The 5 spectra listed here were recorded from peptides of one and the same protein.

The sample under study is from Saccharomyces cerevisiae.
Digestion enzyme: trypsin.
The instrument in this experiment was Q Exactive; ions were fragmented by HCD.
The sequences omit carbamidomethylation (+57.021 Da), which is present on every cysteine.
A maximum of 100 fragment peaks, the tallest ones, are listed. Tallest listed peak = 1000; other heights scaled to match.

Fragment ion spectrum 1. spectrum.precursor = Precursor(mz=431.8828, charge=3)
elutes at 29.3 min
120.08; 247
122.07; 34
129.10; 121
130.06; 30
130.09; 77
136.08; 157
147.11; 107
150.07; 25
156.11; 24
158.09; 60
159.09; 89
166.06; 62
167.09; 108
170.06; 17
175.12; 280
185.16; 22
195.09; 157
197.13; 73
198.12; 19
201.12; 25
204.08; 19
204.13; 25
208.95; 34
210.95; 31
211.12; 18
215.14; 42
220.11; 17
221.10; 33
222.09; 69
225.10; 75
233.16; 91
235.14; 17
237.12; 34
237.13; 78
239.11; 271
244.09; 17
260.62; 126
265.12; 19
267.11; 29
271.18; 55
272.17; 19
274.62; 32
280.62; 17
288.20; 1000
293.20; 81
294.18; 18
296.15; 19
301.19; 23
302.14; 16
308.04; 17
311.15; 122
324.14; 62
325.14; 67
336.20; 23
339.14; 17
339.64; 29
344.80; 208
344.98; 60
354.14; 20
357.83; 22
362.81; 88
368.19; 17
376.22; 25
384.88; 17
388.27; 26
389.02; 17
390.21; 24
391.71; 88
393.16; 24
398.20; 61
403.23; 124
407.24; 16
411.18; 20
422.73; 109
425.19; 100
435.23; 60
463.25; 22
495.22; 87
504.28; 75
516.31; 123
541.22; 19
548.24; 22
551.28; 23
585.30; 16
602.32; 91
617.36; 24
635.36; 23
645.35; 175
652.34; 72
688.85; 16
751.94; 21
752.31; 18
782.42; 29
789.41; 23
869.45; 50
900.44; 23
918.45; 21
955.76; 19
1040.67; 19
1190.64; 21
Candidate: THWSHEIDLR
Confidence in the match: secure, 99%
Lower-ranked matches: n/a
Identified fragments: y1-NH3 (158.09); W immonium (159.09); y1 (175.12); a2 (211.12); b2-H2O (221.10); SH internal (225.10); b2 (239.11); HE internal (267.11); y2-NH3 (271.18); y2 (288.20); HW-CO internal (296.15); HW internal (324.14); b5++ (325.14); SHE internal (354.14); y6++ (391.71); y9+++ (398.20); y3 (403.23); HWS internal (411.18); b3 (425.19); y7++ (435.23); HEID internal (495.22); y4 (516.31); HWSH internal (548.24); y5 (645.35); y6 (782.42); y7 (869.45)

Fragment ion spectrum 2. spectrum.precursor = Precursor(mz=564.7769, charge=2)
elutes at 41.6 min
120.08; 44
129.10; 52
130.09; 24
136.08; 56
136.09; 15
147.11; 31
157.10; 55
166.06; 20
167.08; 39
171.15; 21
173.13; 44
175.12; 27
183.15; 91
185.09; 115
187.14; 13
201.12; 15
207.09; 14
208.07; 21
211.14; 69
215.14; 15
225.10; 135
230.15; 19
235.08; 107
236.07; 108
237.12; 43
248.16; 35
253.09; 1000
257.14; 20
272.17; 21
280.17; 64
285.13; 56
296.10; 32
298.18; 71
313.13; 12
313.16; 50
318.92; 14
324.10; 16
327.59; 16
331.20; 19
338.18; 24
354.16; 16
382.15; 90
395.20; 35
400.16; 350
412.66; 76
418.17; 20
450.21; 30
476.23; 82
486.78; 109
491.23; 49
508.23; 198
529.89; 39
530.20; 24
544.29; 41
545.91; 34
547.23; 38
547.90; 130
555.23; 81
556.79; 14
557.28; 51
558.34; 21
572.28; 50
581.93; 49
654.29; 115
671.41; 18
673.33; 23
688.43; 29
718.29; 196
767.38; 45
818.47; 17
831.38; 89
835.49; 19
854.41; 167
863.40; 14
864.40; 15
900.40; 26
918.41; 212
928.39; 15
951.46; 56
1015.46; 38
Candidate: LPSIYCM[Oxidation]TK
Confidence in the match: secure, 99%
Lower-ranked matches: n/a
Identified fragments: y1-H2O (129.10); y1-NH3 (130.09); Y immonium (136.08); y1 (147.11); a2 (183.15); b2 (211.14); y2-H2O (230.15); y2 (248.16); b3-H2O (280.17); b3 (298.18); y3-CH4SO (331.20); y3 (395.20); y8-CH4SO++ (476.23); y4-CH4SO (491.23); y8++ (508.23); y4 (555.23); y5-CH4SO (654.29); y5 (718.29); y6-CH4SO (767.38); y6 (831.38); y7-CH4SO (854.41); y7-H2O (900.40); y7 (918.41); y8-CH4SO (951.46); y8 (1015.46)

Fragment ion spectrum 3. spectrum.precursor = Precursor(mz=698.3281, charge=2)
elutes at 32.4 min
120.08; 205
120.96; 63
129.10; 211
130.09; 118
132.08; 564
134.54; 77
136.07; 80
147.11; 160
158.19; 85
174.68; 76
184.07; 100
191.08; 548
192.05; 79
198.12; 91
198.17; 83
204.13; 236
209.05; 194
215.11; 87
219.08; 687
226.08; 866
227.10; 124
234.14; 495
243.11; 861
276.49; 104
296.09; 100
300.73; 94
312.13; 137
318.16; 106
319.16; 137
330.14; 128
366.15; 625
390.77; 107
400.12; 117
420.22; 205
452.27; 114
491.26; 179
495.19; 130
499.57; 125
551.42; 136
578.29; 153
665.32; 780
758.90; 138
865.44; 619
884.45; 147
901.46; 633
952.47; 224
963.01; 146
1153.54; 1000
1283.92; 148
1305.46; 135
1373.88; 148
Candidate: NQSNSSISSAWSK
Confidence in the match: secure, 99%
Lower-ranked matches: n/a
Identified fragments: y1-H2O (129.10); y1-NH3 (130.09); y1 (147.11); a2 (215.11); b2-NH3 (226.08); y2 (234.14); b2 (243.11); b3-H2O (312.13); b3 (330.14); y3 (420.22); y4 (491.26); y5 (578.29); y6 (665.32); y8 (865.44); y9 (952.47); y11 (1153.54)

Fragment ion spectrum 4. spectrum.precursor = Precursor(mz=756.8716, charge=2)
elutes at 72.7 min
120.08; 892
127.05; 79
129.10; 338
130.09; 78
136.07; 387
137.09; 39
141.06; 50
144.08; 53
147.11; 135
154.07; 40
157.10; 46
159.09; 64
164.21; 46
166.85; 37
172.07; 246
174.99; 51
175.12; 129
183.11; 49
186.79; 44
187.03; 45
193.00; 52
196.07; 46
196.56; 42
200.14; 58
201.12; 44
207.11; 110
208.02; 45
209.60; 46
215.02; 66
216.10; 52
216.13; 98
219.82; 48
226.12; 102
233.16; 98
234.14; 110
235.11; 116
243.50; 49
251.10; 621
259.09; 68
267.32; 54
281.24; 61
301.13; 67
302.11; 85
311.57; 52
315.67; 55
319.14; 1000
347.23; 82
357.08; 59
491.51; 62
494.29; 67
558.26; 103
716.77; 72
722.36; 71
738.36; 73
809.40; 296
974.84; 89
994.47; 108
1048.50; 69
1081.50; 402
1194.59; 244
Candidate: NGFLSNAGEEFLSK
Confidence in the match: secure, 99%
Lower-ranked matches: n/a
Identified fragments: F immonium (120.08); y1-H2O (129.10); y1-NH3 (130.09); a2 (144.08); y1 (147.11); b2 (172.07); LS-H2O internal (183.11); LS internal (201.12); y2-H2O (216.13); y2 (234.14); EE internal (259.09); b3-H2O (301.13); b3-NH3 (302.11); b3 (319.14); y3 (347.23); y4 (494.29); y7 (809.40); y9 (994.47); y10 (1081.50); y11 (1194.59)

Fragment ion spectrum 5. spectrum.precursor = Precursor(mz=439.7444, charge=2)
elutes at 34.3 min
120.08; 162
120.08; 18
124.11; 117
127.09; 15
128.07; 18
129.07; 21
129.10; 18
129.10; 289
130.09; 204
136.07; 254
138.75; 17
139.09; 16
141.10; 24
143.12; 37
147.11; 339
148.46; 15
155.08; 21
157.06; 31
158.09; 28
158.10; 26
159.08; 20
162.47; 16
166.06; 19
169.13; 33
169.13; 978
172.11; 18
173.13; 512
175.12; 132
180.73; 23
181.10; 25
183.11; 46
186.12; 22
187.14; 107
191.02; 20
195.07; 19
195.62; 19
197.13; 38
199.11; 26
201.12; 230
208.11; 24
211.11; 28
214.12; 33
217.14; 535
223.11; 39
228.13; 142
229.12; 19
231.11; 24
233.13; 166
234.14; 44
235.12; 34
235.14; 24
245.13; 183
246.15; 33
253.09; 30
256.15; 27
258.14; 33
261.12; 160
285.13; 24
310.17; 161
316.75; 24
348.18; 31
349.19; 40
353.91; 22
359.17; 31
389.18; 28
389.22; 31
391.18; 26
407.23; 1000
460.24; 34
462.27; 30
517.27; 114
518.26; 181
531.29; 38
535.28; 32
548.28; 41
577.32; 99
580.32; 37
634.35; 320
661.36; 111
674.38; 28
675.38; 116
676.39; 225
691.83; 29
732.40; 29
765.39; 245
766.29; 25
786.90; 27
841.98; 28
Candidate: LMVQPYK
Confidence in the match: secure, 99%
Lower-ranked matches: n/a
Identified fragments: y1-H2O (129.10); y1-NH3 (130.09); Y immonium (136.07); y1 (147.11); a2 (217.14); b2 (245.13); y2 (310.17); MVQ internal (359.17); QPY internal (389.18); y3-H2O (389.22); y3 (407.23); y4-H2O (517.27); y4-NH3 (518.26); y4 (535.28); y5 (634.35); y6 (765.39)

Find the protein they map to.
Uncharacterized protein YEL043W (YEL043W, P32618).

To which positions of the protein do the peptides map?
LPSIYCMTK (129-137), THWSHEIDLR (262-271), NGFLSNAGEEFLSK (411-424), LMVQPYK (481-487), NQSNSSISSAWSK (893-905).

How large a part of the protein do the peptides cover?
Coverage: 53 of 956 residues, 6%.